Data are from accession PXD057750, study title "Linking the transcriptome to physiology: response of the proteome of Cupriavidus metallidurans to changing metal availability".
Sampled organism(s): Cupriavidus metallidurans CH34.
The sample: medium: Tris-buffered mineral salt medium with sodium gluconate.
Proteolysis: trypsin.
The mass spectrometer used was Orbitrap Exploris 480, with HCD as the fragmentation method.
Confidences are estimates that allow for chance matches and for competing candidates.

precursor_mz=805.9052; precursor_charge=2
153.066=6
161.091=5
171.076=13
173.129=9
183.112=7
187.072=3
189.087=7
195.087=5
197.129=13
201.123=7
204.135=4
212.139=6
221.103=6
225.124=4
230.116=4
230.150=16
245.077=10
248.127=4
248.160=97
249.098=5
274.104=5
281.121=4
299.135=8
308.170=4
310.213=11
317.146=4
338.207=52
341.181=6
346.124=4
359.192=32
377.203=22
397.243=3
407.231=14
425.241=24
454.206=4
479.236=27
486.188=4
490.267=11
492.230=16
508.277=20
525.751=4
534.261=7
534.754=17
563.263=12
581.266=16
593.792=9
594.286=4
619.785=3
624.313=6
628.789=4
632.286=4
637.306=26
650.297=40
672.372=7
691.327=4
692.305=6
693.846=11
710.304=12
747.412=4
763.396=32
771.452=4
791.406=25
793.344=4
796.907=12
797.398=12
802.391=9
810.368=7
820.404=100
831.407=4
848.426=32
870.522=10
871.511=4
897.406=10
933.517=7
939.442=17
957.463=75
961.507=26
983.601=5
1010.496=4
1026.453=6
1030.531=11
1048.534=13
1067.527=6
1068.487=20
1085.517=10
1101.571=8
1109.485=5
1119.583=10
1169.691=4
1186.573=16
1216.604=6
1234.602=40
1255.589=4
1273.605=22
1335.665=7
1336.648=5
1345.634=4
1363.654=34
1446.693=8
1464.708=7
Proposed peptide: (-17.03)-QILSTQHGLSADETK
How sure: 0.99
Monoisotopic mass: 1609.7948 Da | Mass error: +0.7 ppm | Cleavages seen: 13 of 14 | Protein: Aspartate-semialdehyde dehydrogenase (asd, Q1LKH8)
Ion assignments: 248.160: y2, 377.203: y3, 492.230: y4, 563.263: y5, 650.297: y6, 820.404: y8, 957.463: y9, 479.236: y9++, 1085.517: y10, 1186.573: y11, 593.792: y11++, 1273.605: y12, 637.306: y12++, 693.846: y13++, 225.124: b2, 338.207: b3, 425.241: b4, 791.406: b7, 848.426: b8, 961.507: b9, 1048.534: b10, 1119.583: b11, 1234.602: b12, 1363.654: b13, 1464.708: b14, 230.150: y2-H2O, 359.192: y3-H2O, 632.286: y6-H2O, 802.391: y8-H2O, 939.442: y9-H2O, 1067.527: y10-H2O, 1068.487: y10-NH3, 534.261: y10-H2O++, 534.754: y10-NH3++, 1255.589: y12-H2O, 628.789: y12-NH3++, 407.231: b4-H2O, 508.277: b5-H2O, 831.407: b8-NH3, 1030.531: b10-H2O, 1101.571: b11-H2O, 1216.604: b12-H2O, 1345.634: b13-H2O, 1446.693: b14-H2O, 197.129: a2, 310.213: a3, 397.243: a4, 933.517: a9, 796.907: precursor-H2O++, 797.398: precursor-NH3++, 161.091: internal ST-CO, 171.076: internal ST-H2O, 173.129: internal LS-CO, 183.112: internal LS-H2O, 187.072: internal AD, 189.087: internal ST, 195.087: internal HG, 201.123: internal LS, 230.116: internal TQ, 245.077: internal DE, 274.104: internal SAD, 299.135: internal STQ-H2O, 308.170: internal HGL, 317.146: internal STQ, 346.124: internal DET, 454.206: internal STQH